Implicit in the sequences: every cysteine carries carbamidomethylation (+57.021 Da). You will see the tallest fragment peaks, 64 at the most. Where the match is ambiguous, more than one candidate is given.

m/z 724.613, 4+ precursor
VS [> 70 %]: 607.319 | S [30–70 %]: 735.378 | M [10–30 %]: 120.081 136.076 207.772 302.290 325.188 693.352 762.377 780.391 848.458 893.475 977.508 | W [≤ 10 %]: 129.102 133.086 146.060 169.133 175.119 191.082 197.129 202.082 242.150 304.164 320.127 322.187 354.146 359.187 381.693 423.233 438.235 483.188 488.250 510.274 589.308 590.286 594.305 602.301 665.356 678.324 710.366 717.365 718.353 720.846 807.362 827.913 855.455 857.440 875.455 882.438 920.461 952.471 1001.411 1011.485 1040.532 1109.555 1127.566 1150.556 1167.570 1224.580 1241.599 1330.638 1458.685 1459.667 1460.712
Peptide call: KASYSGVSLFSNPVQYW[Trp->Kynurenin]EIQPSTFR
ID confidence: 0.90
Formula: C133H195N33O40
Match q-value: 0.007
Source protein: Decorin (DCN, P07585)
Location: 321-345
Annotation: Imm-F = 120.081, Imm-Y = 136.076, int PV-28 = 169.133, y1 = 175.119, int PV = 197.129, int SN = 202.082, int IQ = 242.150, y5^2+ = 304.164, y2 = 322.187, int PVQ = 325.188, int YW[Trp->Kynurenin] = 354.146, y6-18^2+ = 359.187, b8-18^2+ = 381.693, y3 = 423.233, b9-18^2+ = 438.235, int YW[Trp->Kynurenin]E = 483.188, int PVQY = 488.250, y4 = 510.274, y5-18 = 589.308, y5-17 = 590.286, y5 = 607.319, a7 = 665.356, int PVQYW[Trp->Kynurenin] = 678.324, b7 = 693.352, b14-18^2+ = 710.366, y6-18 = 717.365, y6-17 = 718.353, y11-18^2+ = 720.846, y6 = 735.378, b8-18 = 762.377, b8 = 780.391, int PVQYW[Trp->Kynurenin]E = 807.362, y13^2+ = 827.913, y7 = 848.458, b9-18 = 875.455, b9 = 893.475, y8 = 977.508, b10 = 1040.532, b11-18 = 1109.555, b11 = 1127.566, y9-17 = 1150.556, y9 = 1167.570, b12-17 = 1224.580, b12 = 1241.599, y10 = 1330.638, y11 = 1458.685

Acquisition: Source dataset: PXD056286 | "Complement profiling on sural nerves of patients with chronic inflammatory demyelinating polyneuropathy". Sample source (organism): Homo sapiens. Conditions of this sample: material: sural nerve. Digestion of the proteins employed trypsin. Run on Q Exactive HF, fragmented with HCD.